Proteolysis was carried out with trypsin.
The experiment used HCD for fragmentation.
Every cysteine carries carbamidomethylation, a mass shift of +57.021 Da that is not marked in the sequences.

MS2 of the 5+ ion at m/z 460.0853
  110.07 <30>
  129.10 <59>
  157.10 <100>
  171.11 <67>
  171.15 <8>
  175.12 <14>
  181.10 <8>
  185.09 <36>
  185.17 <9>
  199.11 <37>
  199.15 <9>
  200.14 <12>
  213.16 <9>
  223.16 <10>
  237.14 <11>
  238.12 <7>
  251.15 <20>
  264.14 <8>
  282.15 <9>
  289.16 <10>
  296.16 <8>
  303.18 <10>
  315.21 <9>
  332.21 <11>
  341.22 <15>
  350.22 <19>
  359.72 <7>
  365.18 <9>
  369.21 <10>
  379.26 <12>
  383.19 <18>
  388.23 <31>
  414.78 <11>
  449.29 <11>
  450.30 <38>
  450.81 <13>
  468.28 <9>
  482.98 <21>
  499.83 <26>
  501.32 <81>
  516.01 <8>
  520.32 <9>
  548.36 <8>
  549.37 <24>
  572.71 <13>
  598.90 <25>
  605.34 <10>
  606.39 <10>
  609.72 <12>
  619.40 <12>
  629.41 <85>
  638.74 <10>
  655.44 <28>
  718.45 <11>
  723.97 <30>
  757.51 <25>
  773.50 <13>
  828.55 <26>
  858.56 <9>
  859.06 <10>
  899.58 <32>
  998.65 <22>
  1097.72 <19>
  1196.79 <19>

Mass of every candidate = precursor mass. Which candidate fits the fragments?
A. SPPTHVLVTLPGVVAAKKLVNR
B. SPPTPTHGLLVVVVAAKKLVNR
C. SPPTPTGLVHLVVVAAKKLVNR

C.

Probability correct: 99%
Peak labels: 175.12 -> y1, 289.16 -> y2, 388.23 -> y3, 501.32 -> y4, 629.41 -> y5, 315.21 -> y5^2, 757.51 -> y6, 379.26 -> y6^2, 828.55 -> y7, 414.78 -> y7^2, 899.58 -> y8, 450.30 -> y8^2, 998.65 -> y9, 499.83 -> y9^2, 1097.72 -> y10, 549.37 -> y10^2, 1196.79 -> y11, 598.90 -> y11^2, 655.44 -> y12^2, 723.97 -> y13^2, 482.98 -> y13^3, 773.50 -> y14^2, 516.01 -> y14^3, 858.56 -> y16^2, 572.71 -> y16^3, 606.39 -> y17^3, 638.74 -> y18^3, 185.09 -> b2, 282.15 -> b3, 383.19 -> b4, 264.14 -> b3-H2O, 365.18 -> b4-H2O, 157.10 -> a2, 171.11 -> int GL, 171.15 -> int VV-CO, 181.10 -> int PT-H2O, 185.17 -> int LV-CO, 199.11 -> int PT, 199.15 -> int VV, 200.14 -> int AK, 213.16 -> int LV, 223.16 -> int HL-CO, 237.14 -> int VH, 251.15 -> int HL, 296.16 -> int PPT, 341.22 -> int VVAA, 350.22 -> int LVH, 369.21 -> int PTGL, 449.29 -> int VHLV, 468.28 -> int PTGLV, 605.34 -> int PTGLVH, 110.07 -> imm H, 859.06 -> y16^2 M+1